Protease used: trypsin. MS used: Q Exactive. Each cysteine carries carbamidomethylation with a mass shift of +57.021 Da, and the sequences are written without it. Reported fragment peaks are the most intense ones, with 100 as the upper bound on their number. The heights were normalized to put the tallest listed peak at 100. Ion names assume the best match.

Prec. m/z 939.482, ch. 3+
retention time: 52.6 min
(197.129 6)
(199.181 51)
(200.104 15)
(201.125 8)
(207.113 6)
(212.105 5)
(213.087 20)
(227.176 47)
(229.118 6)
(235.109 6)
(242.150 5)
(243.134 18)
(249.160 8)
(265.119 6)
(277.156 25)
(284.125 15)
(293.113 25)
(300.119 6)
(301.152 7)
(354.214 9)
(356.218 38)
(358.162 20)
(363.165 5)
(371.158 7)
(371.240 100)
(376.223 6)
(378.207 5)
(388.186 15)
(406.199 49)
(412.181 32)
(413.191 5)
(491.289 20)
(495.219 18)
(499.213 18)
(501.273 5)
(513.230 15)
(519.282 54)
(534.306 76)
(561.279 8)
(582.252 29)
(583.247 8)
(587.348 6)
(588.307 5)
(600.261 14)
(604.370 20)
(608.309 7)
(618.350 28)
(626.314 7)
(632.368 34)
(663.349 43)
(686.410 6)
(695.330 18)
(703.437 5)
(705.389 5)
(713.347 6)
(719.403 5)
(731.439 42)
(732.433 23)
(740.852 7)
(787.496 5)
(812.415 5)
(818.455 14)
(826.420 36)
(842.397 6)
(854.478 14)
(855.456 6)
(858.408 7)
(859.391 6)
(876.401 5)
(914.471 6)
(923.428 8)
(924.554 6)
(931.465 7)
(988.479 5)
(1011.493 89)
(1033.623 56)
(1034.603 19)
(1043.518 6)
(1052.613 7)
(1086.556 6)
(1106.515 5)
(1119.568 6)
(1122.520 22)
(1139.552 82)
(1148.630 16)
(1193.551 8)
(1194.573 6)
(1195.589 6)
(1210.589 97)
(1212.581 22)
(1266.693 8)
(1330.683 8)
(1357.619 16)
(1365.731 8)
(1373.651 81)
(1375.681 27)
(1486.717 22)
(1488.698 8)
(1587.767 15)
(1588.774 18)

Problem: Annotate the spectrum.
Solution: y3 371.240; y4 534.306; y5 663.349; y6 826.420; y8 1011.493; y9 1139.552; y10 1210.589; y11 1373.651; y12 1486.717; y13 1587.767; b2 227.176; b3 356.218; b4 519.282; b5 632.368; b6 731.439; b7 818.455; b12 1330.683; y3-NH3 354.214; y7-NH3 923.428; y9-NH3 1122.520; y9-H2O 2+ 561.279; y10-NH3 1193.551; b4-H2O 501.273; a2 199.181; a4 491.289; a5 604.370; a6 703.437; int(PV) 197.129; int(AQ) 200.104; int(YA-CO) 207.113; int(PD) 213.087; int(YA) 235.109; int(LE) 243.134; int(YL-CO) 249.160; int(EY-CO) 265.119; int(YL) 277.156; int(PDA) 284.125; int(EY) 293.113; int(SPD) 300.119; int(AQT) 301.152; int(YAQ) 363.165; int(SPDA) 371.158; int(YLV) 376.223; int(LEY-H2O) 388.186; int(LEY) 406.199; int(PDAQ) 412.181; int(PDAQT) 513.230; int(PDAQTL) 626.314; y13 isotope 1588.774

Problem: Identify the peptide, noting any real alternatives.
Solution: LLEYLVSPDAQTLYAQANYEYPVR [very strong]

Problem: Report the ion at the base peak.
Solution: At m/z 371.240 the ion is y3, which denotes the last 3 residues (PVR), charge 1+.

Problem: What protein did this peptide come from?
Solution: Iron ABC transporter substrate-binding protein (WI38_12960, A0A124L4C9, Burkholderia ubonensis), residues 281 to 304; it is shared, with other genes numbering 5.